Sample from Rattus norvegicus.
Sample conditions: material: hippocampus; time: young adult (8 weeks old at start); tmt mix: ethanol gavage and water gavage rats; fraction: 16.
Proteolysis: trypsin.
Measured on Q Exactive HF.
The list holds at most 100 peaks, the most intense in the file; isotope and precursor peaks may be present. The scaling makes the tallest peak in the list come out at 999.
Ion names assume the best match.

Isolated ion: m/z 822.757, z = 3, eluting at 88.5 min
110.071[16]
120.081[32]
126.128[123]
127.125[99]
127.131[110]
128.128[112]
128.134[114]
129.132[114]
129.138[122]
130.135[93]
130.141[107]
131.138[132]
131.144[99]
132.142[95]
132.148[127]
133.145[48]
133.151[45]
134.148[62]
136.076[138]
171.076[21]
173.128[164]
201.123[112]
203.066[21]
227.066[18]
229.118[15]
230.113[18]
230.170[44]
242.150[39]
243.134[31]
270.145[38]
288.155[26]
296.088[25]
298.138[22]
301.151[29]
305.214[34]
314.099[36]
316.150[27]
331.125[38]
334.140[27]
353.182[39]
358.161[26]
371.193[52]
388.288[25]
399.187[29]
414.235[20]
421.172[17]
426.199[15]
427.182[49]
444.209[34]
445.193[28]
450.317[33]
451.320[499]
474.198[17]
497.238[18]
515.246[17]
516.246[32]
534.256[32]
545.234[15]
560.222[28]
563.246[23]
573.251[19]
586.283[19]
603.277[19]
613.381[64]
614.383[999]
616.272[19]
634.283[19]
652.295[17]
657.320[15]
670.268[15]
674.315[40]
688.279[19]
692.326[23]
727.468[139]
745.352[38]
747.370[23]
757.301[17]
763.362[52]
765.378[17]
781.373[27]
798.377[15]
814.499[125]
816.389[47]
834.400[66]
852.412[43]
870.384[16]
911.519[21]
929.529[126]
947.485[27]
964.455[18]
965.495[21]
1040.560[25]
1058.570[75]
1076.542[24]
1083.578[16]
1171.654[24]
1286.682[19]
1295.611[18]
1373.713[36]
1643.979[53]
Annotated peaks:
451.32  y1
614.38  y2
727.47  y3
814.50  y4
929.53  y5
1058.57  y6
1171.65  y7
1286.68  y8
1373.71  y9
201.12  b2
288.16  b3
781.37  b8
852.41  b9
965.50  b10
1295.61  b13
911.52  y5-H2O
1040.56  y6-H2O
270.15  b3-H2O
371.19  b4-H2O
534.26  b5-H2O
692.33  b7-H2O
763.36  b8-H2O
834.40  b9-H2O
947.49  b10-H2O
173.13  a2
203.07  internal SD
229.12  internal DL
230.11  internal SAA
242.15  internal LQ
243.13  internal LE
298.14  internal SDL-H2O
301.15  internal SAAA
316.15  internal SDL
331.13  internal QSD
358.16  internal DLE
444.21  internal LQSD
445.19  internal SDLE
136.08  immonium Y
305.21  tag ion
126.13  reporter ion
127.13  reporter ion
127.13  reporter ion
128.13  reporter ion
128.13  reporter ion
129.13  reporter ion
129.14  reporter ion
130.14  reporter ion
130.14  reporter ion
131.14  reporter ion
131.14  reporter ion
132.14  reporter ion
132.15  reporter ion
133.15  reporter ion
133.15  reporter ion
134.15  reporter ion
Peptide matches:
1) SLSTYSAAALQSDLEDSLYK(tmtpro), probability 0.99
Formula: C102[13C]7H173N23[15N]2O39; Monoisotopic mass: 2465.2498 Da; Observed mass: 2465.249 Da